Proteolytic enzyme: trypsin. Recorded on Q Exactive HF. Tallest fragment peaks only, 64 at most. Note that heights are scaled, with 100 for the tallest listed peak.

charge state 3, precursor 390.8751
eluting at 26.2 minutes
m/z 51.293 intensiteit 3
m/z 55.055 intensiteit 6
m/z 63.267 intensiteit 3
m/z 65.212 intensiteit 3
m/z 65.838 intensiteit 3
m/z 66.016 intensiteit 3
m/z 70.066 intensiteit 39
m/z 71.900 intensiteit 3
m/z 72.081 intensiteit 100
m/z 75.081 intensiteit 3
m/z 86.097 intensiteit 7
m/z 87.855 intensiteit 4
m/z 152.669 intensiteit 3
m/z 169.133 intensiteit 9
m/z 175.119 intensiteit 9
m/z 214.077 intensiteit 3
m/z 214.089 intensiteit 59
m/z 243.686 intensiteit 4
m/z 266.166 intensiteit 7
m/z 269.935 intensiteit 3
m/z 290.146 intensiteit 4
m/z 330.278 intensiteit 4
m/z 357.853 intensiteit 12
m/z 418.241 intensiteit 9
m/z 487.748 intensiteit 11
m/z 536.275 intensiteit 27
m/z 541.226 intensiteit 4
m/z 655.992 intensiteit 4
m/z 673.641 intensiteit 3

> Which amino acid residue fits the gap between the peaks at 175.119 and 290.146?
The difference is 115.027, which corresponds to aspartate (D), residue mass 115.027.

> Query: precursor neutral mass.
Taking the proton mass 1.00728 off the m/z and then multiplying by 3 gives 1169.603 Da.

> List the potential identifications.
VPGEQEIKDR (confidence 99%)

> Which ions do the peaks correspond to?
70.066	immonium P
72.081	immonium V
86.097	immonium L/I
169.133	a2
175.119	y1
266.166	y4++
290.146	y2
357.853	y9+++
418.241	y3
487.748	y8++
536.275	y9++
541.226	internal PGEQE